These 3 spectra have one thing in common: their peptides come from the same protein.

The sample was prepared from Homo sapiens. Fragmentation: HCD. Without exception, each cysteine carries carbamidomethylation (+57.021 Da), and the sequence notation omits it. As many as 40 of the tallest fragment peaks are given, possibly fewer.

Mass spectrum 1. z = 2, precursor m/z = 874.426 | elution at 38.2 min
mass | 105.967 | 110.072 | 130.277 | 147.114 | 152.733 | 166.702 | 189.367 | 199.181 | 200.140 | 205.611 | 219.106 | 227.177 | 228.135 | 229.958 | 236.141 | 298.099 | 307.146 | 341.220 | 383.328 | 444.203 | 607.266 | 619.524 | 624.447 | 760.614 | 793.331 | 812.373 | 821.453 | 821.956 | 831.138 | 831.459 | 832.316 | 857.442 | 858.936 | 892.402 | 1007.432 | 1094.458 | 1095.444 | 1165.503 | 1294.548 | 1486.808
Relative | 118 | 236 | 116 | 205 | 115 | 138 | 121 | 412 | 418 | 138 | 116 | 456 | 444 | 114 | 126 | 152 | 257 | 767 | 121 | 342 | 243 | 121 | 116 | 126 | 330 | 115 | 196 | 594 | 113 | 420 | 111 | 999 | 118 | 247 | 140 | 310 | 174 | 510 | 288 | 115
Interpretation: ILNLEASDVGEYHCK, probability 99%
Explained peaks:
mz,ion
341.220,b3
1165.503,y10
227.177,b2
228.135,int. LN
200.140,int. LN-CO
199.181,a2
444.203,y3
793.331,y6
1094.458,y9
1294.548,y11
307.146,y2
892.402,y7
607.266,y4
110.072,imm(H)
147.114,y1
298.099,int. HC
1007.432,y8

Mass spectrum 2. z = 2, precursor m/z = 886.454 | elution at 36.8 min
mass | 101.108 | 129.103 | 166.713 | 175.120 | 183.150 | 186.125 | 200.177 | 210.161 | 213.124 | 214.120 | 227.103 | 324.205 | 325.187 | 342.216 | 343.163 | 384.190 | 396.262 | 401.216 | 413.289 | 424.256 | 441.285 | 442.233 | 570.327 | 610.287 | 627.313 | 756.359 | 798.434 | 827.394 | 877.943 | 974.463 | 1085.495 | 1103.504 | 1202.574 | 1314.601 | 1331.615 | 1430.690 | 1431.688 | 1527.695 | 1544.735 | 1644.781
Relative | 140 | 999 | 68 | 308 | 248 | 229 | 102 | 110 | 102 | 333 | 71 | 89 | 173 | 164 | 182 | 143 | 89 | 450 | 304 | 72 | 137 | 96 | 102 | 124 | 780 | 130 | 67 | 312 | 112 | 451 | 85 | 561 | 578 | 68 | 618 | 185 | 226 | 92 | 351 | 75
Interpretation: KVNVEVEFAEPEPER, probability 99%
Explained peaks:
mz,ion
627.313,y5
1331.615,y11
1202.574,y10
1103.504,y9
974.463,y8
401.216,y3
1544.735,y13
214.120,int. VN
827.394,y7
175.120,y1
413.289,a4
186.125,int. VN-CO
1431.688,y12 M+1
1430.690,y12
343.163,int. NVE
325.187,b3-NH3
342.216,b3
384.190,y3-NH3
101.108,a1
441.285,b4
756.359,y6
610.287,y5-NH3
877.943,prec-NH3++
210.161,b2-H2O
570.327,b5
200.177,a2
442.233,int. VNVE
1527.695,y13-NH3
324.205,b3-H2O
1085.495,y9-H2O
424.256,b4-NH3
227.103,int. EP
1314.601,y11-NH3
798.434,b7

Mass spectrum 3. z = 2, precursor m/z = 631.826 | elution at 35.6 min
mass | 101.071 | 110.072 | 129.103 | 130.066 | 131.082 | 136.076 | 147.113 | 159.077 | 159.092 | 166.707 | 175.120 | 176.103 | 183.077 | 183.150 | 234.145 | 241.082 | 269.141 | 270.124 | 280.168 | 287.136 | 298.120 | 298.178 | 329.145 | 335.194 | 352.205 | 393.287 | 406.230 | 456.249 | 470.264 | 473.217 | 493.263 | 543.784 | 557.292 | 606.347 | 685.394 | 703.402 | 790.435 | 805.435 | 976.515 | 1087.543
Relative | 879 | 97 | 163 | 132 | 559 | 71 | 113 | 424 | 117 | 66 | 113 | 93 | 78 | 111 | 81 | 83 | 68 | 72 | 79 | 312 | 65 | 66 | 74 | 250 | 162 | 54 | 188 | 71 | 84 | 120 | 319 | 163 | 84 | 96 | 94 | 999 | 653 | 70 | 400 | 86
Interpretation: SAQWSPLSATSK, probability 99%
Explained peaks:
mz,ion
703.402,y7
101.071,imm(Q)
790.435,y8
131.082,a2
159.077,b2
976.515,y9
493.263,y5
287.136,b3
335.194,y3
406.230,y4
543.784,y10-H2O++
129.103,y1-H2O
352.205,y7++
473.217,b4
159.092,imm(W)
147.113,y1
606.347,y6
685.394,y7-H2O
1087.543,y10-NH3
557.292,int. PLSATS
470.264,int. PLSAT
234.145,y2
280.168,int. SPL-H2O
298.178,int. SPL

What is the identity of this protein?
Titin (TTN, Q8WZ42).